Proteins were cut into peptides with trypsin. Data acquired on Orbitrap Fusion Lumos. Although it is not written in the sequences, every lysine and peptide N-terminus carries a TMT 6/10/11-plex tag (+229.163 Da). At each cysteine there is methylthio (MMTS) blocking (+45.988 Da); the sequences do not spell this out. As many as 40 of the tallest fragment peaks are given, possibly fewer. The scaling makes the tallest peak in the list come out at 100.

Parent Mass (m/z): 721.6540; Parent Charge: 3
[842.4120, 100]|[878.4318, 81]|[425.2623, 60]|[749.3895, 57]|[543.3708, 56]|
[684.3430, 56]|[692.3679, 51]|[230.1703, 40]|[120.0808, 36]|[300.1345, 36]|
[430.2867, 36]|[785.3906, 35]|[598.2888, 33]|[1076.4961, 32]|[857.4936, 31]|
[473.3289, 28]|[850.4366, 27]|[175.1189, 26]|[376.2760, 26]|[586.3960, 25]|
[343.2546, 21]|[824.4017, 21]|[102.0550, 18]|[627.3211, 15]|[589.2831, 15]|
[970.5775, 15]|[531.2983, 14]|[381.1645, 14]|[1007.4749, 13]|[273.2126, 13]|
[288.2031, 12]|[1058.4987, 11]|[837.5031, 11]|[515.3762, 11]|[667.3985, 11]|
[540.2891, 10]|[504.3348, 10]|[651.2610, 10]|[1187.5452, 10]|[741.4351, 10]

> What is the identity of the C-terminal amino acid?
The residue is arginine (R).

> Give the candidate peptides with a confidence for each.
LSLCGEES[Phospho]FGTGSDHIR (prob. 0.99)

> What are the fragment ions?
y1: 175.12
y2: 288.20
y3: 425.26
y4: 540.29
y5: 627.32
y6: 684.34
y7: 785.39
y8: 842.41
b1: 343.25
b2: 430.29
b3: 543.37
b4: 692.37
b5: 749.39
b6: 878.43
b7: 1007.47
y8-H2O: 824.40
y10-H3PO4: 1058.50
y11-H3PO4: 1187.55
b8-H3PO4: 1076.50
a3: 515.38
a6: 850.44
immonium E: 102.06
immonium F: 120.08
whole tag: 230.17

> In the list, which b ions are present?
b1, b2, b3, b4, b5, b6 and b7.

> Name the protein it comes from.
Phosphoglucomutase-1 (Pgm1, Q9D0F9), residues 371 to 387.

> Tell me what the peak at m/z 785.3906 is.
The annotation at m/z 785.3906 is y7, which stands for the last 7 residues (TGSDHIR), charge 1+.